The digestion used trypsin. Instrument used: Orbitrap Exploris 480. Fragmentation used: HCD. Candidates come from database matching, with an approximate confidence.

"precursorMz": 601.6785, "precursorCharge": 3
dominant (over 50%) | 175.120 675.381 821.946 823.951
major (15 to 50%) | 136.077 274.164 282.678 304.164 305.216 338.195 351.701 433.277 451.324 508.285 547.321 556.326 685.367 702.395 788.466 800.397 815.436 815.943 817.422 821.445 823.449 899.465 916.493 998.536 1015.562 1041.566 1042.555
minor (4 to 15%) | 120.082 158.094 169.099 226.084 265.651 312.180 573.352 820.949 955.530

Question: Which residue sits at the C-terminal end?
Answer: Arginine, i.e. R.

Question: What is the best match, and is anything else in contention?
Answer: {"[+304.2071]-QNQIVVDEIRER": "99%"}

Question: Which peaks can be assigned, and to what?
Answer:
mz,ion
158.09,y(1)-NH3
175.12,y(1)
304.16,y(2)
305.22,tag ion
351.70,y(5)^2+
433.28,b(1)
508.29,y(8)^2+
547.32,b(2)
556.33,y(4)-NH3
573.35,y(4)
675.38,b(3)
685.37,y(5)-NH3
702.40,y(5)
788.47,b(4)
800.40,y(6)-NH3
817.42,y(6)
899.47,y(7)-NH3
916.49,y(7)
998.54,y(8)-NH3
1015.56,y(8)

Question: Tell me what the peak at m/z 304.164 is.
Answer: At m/z 304.164 the ion is y(2), which denotes the last 2 residues (ER), charge 1+.

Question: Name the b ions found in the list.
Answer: b1, b2, b3 and b4.

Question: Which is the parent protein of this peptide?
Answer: Myeloperoxidase (Mpo, P11247), residues 534 to 545.